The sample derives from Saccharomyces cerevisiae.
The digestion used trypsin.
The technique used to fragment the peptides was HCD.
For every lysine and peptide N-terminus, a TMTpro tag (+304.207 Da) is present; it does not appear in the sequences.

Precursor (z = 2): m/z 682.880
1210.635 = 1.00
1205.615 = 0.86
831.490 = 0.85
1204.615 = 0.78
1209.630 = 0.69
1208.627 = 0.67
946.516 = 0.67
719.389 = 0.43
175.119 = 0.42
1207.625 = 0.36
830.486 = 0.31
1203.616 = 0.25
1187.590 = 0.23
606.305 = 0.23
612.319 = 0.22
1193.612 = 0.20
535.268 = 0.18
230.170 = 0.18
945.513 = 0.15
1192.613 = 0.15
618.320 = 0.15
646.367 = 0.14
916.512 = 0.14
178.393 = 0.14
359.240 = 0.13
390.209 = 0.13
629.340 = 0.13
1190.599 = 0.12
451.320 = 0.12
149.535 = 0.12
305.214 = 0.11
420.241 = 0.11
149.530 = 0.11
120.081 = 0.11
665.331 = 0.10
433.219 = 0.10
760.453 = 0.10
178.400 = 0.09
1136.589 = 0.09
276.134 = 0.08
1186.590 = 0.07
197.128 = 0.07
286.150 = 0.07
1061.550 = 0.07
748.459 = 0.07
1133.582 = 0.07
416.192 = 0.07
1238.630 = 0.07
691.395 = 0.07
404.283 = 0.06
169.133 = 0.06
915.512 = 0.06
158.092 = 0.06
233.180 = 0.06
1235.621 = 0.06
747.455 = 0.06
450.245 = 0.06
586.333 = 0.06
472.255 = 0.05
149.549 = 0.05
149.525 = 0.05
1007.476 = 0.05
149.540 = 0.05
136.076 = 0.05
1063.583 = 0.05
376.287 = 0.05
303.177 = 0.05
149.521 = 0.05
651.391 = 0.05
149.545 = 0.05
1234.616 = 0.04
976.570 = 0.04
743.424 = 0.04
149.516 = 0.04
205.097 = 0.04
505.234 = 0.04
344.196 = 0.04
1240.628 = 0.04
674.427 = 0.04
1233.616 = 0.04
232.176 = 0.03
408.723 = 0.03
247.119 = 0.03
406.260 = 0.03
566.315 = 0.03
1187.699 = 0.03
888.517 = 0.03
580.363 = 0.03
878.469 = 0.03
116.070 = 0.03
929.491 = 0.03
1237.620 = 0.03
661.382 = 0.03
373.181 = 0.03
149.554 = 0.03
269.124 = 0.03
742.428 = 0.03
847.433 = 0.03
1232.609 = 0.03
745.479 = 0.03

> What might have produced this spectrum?
  DDALPVFQR | 99%

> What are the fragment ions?
* 175.119 = y1
* 303.177 = y2
* 450.245 = y3
* 646.367 = y5
* 830.486 = y7
* 945.513 = y8
* 420.241 = b1
* 535.268 = b2
* 606.305 = b3
* 719.389 = b4
* 915.512 = b6
* 158.092 = y1-NH3
* 286.150 = y2-NH3
* 433.219 = y3-NH3
* 629.340 = y5-NH3
* 742.428 = y6-NH3
* 691.395 = a4
* 120.081 = Imm-F
* 305.214 = intact tag
Apparently also in the isolation window: TLLDIDNTR/2 at m/z 682.89, with y3 390.209, y4 505.234, y5 618.320, b4 747.455